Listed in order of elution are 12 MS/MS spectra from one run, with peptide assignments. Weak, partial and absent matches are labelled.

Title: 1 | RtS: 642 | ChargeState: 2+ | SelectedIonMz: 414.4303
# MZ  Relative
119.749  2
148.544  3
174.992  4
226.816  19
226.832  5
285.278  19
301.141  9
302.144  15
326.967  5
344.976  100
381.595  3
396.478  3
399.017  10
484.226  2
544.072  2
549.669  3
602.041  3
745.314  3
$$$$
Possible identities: unassigned

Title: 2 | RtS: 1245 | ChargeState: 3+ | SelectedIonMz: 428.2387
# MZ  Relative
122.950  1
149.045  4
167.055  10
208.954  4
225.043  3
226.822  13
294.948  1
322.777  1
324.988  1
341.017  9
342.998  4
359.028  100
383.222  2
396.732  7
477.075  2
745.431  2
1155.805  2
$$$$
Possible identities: no reliable match

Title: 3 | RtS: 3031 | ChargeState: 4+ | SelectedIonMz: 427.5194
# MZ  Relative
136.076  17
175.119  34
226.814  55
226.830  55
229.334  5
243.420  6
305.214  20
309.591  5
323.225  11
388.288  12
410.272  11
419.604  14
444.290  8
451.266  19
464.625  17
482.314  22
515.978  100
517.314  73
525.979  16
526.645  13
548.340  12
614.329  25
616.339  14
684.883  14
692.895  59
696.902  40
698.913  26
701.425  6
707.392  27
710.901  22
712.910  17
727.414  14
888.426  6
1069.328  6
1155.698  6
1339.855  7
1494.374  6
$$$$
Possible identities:
1. [TMTpro]-RSK[TMTpro]LYYLR	0.95
Fragment ions: 175.119 [y1], 451.266 [y3], 614.329 [y4], 727.414 [y5], 419.604 [b5³⁺], 482.314 [b3-NH3²⁺], 701.425 [b6-H2O²⁺], 136.076 [imm. Y], 305.214 [cleaved tag]

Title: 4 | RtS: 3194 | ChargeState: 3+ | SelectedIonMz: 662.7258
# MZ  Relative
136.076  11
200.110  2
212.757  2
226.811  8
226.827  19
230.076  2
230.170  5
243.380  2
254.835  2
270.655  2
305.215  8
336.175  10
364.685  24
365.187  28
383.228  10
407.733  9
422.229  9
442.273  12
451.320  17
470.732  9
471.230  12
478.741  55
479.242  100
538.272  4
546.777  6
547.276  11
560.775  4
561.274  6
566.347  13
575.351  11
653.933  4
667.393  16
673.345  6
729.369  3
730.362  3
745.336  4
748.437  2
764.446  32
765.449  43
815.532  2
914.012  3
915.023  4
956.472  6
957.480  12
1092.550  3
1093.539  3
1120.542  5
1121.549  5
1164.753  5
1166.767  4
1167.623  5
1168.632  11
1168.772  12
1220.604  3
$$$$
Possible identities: not identified

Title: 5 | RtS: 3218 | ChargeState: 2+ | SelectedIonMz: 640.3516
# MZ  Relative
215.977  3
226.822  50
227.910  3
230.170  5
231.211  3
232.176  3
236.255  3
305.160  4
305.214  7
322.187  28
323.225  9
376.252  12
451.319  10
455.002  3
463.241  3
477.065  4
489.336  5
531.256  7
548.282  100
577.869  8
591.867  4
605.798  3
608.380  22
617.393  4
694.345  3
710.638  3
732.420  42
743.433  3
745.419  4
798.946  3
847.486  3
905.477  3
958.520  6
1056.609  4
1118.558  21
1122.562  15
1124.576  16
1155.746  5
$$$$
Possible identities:
1. [TMTpro]-ALQDPEFR	0.65
2. none of these	0.35
Fragment ions: 322.187 [y2], 548.282 [y4], 376.252 [b1], 489.336 [b2], 617.393 [b3], 732.420 [b4], 958.520 [b6], 305.160 [y2-NH3], 531.256 [y4-NH3], 305.214 [cleaved tag]

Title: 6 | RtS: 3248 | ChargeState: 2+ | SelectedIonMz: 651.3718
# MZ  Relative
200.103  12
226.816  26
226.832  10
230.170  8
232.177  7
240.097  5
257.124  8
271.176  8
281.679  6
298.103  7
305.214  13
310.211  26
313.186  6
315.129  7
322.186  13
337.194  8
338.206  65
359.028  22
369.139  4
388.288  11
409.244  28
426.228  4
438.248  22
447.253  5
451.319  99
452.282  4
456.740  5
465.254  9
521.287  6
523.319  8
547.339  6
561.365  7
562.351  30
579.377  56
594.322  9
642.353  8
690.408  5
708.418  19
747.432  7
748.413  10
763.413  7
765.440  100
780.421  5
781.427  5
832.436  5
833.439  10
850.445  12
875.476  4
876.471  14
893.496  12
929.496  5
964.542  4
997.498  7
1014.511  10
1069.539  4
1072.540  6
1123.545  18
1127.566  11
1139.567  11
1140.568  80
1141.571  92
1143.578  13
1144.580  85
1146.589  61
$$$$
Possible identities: unidentified

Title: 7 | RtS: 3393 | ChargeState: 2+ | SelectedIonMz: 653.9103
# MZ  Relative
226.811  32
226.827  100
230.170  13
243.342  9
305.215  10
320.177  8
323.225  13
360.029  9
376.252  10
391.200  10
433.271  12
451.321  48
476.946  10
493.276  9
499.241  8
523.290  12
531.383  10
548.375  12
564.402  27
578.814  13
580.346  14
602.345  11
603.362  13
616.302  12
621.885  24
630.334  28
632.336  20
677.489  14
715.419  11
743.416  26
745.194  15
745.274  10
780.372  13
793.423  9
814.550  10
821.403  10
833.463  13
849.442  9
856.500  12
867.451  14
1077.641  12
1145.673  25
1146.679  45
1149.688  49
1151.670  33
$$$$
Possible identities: no peptide assigned

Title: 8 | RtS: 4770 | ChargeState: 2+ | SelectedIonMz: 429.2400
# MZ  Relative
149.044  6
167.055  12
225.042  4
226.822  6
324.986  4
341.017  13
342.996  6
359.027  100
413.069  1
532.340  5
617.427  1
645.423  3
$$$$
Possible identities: unidentified

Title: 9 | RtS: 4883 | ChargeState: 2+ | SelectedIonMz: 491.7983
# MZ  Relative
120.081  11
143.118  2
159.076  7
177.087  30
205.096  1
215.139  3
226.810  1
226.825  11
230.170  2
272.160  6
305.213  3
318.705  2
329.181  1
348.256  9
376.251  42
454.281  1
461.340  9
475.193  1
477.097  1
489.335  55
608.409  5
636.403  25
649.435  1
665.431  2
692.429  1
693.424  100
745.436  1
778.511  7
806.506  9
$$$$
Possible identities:
1. [TMTpro]-AIFGITG	0.75
2. none of these	0.25
Fragment ions: 177.087 [y2], 376.251 [b1], 489.335 [b2], 636.403 [b3], 693.424 [b4], 806.506 [b5], 159.076 [y2-H2O], 272.160 [y3-H2O], 329.181 [y4-H2O], 348.256 [a1], 461.340 [a2], 608.409 [a3], 665.431 [a4], 778.511 [a5], 205.096 [int. FG], 215.139 [int. IT], 120.081 [imm. F], 305.213 [cleaved tag]

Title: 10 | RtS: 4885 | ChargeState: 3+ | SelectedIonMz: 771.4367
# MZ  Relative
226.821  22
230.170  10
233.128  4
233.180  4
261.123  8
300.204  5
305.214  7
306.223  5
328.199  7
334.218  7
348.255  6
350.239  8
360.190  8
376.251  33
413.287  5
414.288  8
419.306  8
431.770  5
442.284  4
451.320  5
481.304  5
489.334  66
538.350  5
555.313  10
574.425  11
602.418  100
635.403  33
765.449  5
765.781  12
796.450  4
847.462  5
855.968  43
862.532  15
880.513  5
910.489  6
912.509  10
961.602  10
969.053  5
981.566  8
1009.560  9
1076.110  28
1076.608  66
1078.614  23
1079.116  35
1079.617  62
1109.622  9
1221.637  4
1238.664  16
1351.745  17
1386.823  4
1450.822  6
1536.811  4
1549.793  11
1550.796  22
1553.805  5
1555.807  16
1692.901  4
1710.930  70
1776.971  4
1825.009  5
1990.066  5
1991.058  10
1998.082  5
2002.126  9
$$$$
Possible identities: no confident match
Part of the spectrum fits: [TMTpro]-ALIPYVIEQTSK[TMTpro]GER [z=3] - 489.334 [b2], 602.418 [b3], 862.532 [b5], 880.513 [y5], 961.602 [b6], 981.566 [y6], 1109.622 [y7], 1238.664 [y8], 1351.745 [y9], 1450.822 [y10], 1710.930 [y12]

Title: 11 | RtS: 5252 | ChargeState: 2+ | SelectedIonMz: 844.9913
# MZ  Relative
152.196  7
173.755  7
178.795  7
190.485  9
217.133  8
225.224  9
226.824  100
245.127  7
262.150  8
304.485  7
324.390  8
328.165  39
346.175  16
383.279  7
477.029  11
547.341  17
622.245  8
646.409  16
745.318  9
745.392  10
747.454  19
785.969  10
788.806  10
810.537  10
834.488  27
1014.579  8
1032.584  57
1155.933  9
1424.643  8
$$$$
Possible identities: no reliable match

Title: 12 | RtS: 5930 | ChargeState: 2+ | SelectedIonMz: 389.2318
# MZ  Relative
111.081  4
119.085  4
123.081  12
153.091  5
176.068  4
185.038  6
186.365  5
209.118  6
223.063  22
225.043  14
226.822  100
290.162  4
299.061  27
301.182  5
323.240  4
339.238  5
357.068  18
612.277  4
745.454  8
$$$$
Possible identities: unidentified

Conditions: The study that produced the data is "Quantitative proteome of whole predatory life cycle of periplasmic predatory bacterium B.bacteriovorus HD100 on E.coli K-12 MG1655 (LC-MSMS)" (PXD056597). Species of origin: Bdellovibrio bacteriovorus HD100. The sample: strain: HD100 and K-12 MG1655; material: cell pellet; genotype: wild type; medium: Ca/HEPES buffer. Cleaved with trypsin. Which instrument? Orbitrap Fusion Lumos.